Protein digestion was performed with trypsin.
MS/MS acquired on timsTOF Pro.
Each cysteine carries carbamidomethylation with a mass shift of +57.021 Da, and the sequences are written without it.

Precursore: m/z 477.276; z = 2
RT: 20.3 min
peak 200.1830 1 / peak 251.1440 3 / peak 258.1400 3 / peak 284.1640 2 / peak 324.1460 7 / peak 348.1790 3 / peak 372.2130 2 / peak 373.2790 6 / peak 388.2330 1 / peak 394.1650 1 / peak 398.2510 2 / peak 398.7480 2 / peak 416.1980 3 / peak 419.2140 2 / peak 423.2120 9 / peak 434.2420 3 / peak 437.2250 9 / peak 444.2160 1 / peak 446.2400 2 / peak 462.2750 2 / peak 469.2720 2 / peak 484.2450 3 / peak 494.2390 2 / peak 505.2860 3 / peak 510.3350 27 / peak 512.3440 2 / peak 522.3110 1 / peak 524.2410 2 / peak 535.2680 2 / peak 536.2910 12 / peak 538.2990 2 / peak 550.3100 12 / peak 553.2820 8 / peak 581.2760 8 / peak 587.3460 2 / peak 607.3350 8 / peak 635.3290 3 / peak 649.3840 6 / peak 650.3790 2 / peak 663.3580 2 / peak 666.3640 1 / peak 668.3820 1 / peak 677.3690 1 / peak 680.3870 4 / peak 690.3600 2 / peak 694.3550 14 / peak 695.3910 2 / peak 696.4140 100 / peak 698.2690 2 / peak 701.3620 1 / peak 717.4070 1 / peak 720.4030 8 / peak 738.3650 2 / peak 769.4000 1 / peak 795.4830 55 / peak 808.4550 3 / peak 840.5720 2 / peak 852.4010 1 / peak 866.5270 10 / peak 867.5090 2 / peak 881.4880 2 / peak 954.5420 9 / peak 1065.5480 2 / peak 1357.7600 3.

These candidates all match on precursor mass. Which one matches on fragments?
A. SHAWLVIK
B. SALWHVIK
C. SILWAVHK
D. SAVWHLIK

Best fit: D

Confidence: confident
Assigned peaks:
| m/z | ion |
|---|---|
| 373.2790 | y3+ |
| 510.3350 | y4+ |
| 696.4140 | y5+ |
| 795.4830 | y6+ |
| 398.2510 | y6++ |
| 866.5270 | y7+ |
| 258.1400 | b3+ |
| 444.2160 | b4+ |
| 581.2760 | b5+ |
| 694.3550 | b6+ |
| 553.2820 | a5+ |
| 666.3640 | a6+ |
| 423.2120 | internal VWH |
| 437.2250 | internal WHL |
| 536.2910 | internal VWHL |
| 550.3100 | internal WHLI |